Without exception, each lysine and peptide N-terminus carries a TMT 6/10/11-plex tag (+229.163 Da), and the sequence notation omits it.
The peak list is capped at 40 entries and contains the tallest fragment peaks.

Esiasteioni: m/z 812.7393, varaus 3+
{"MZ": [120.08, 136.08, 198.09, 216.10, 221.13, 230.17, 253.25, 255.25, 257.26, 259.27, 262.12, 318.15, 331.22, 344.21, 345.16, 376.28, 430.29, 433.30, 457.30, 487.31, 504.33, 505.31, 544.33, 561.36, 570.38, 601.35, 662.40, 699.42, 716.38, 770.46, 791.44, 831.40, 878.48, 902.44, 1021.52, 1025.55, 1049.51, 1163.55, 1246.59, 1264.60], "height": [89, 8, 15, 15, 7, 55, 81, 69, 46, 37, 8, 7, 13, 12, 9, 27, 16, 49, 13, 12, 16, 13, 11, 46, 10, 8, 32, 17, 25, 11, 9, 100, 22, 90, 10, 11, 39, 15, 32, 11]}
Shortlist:
* TVGGGDDAFNTFFSETGAGK: 0.99
Modified residues: only the fixed ones | Molecular formula: C102[13C]8H164N24[15N]2O36 | Monoisotopic mass: 2435.2011 Da | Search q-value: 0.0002 | Neutral mass: 2435.196 Da
Annotated peaks: 120.08 is imm. F; 198.09 is int. NT-H2O; 216.10 is int. NT; 230.17 is intact tag; 262.12 is int. FN; 331.22 is b1; 376.28 is y1; 430.29 is b2; 433.30 is y2; 487.31 is b3; 504.33 is y3; 544.33 is b4; 561.36 is y4; 601.35 is b5; 662.40 is y5; 716.38 is b6; 791.44 is y6; 831.40 is b7; 878.48 is y7; 902.44 is b8; 1021.52 is a9; 1025.55 is y8; 1049.51 is b9; 1163.55 is b10; 1246.59 is b11-H2O; 1264.60 is b11

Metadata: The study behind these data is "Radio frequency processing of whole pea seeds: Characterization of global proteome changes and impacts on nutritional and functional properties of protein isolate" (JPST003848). Sample: Lathyrus oleraceus subsp. oleraceus. Recorded for this sample: material: seed protein isolate. For digestion, trypsin was used. Instrument of acquisition: Q Exactive.